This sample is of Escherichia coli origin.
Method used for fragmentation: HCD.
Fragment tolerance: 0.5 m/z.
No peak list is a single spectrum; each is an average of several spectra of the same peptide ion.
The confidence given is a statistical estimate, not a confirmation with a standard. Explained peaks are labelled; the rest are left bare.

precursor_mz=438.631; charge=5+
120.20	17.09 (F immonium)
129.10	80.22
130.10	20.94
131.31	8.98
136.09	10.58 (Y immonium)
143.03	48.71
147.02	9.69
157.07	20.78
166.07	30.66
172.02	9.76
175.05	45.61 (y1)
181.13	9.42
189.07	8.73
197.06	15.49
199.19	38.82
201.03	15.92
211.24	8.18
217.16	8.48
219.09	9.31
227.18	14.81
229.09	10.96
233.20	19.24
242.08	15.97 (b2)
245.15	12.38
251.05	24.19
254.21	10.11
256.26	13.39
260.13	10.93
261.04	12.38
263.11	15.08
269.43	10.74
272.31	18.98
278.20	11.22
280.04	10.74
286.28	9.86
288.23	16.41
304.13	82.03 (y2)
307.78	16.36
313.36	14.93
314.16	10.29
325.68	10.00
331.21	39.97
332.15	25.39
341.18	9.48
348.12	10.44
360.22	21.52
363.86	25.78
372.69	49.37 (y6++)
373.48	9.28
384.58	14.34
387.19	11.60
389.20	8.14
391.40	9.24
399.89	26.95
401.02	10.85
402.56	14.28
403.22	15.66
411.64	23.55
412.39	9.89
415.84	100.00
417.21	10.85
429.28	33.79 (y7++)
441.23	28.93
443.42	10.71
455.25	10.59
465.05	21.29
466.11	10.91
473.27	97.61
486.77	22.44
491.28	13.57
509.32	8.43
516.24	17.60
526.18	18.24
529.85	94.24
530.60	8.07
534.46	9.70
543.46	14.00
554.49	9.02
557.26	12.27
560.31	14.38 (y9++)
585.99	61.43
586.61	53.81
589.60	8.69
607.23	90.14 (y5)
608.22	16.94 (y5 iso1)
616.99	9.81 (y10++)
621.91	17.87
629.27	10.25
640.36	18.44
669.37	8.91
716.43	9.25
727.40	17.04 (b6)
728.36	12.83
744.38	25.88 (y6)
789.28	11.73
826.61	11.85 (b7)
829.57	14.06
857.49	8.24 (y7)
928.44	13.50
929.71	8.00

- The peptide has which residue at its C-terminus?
  It is arginine (R).

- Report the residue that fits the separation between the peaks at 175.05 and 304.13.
  gap=129.08; residue=glutamate (E); residue mass=129.04

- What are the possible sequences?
  KLPKPYVMLFDLHGMDER (99%)

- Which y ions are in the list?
  y1, y2, y5, y6, y7, y9 and y10.

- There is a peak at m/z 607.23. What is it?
  The ion y5 gives the peak at m/z 607.23; it corresponds to the last 5 residues (GMDER), charge 1+.

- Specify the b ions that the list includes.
  b2, b6 and b7.